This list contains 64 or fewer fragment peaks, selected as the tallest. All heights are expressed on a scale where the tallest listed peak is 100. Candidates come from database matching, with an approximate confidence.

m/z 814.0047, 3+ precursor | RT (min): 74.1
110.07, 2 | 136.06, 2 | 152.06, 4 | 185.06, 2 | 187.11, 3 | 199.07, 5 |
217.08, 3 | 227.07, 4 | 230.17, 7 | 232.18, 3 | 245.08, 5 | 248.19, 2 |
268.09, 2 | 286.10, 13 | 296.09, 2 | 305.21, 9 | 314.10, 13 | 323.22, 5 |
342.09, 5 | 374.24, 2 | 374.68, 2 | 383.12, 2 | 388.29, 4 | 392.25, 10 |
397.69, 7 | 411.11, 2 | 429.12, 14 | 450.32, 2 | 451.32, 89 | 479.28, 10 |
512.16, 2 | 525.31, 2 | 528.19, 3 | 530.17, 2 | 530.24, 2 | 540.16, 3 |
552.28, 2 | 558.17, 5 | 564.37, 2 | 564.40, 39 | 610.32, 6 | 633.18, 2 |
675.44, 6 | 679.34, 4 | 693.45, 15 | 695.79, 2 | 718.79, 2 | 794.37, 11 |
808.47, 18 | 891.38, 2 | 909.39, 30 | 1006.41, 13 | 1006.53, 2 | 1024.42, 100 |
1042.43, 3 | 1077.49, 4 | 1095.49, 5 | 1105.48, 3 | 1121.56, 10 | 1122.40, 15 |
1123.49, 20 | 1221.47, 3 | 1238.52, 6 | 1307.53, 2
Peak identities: 451.32 (y(1)), 564.40 (y(2)), 693.45 (y(3)), 808.47 (y(4)), 392.25 (b(1)), 479.28 (b(2)), 610.32 (b(3)), 1122.40 (b(7)), 1221.47 (b(8)), 675.44 (y(3)-H2O), 1006.53 (y(6)-H3PO4), 1121.56 (y(7)-H3PO4), 679.34 (b(4)-H3PO4), 794.37 (b(5)-H3PO4), 909.39 (b(6)-H3PO4), 1024.42 (b(7)-H3PO4), 1123.49 (b(8)-H3PO4), 1238.52 (b(9)-H3PO4), 217.08 (int. ED-CO), 227.07 (int. ED-H2O), 245.08 (int. ED), 305.21 (cleaved tag)
Proposed sequence: [+304.2071]-SSMS[+79.9663]DDDVDS[+79.9663]EDELK[+304.2071] (99%)
Molecular formula: C80[13C]14H154N18[15N]4O46P2S
Calculated mass: 2438.9935 Da
Matched intensity: 72%
From protein: Nucleolar protein 8 (Nol8, Q3UHX0)
Taxon: Mus musculus

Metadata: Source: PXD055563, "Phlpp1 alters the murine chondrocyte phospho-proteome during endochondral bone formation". Taxonomy: Mus musculus. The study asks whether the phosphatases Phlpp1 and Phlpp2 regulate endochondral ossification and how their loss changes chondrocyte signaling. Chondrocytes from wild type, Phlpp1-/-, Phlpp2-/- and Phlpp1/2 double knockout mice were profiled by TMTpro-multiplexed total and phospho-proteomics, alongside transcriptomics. Peptides were generated by digestion with trypsin. For these measurements the instrument was Orbitrap Fusion Lumos.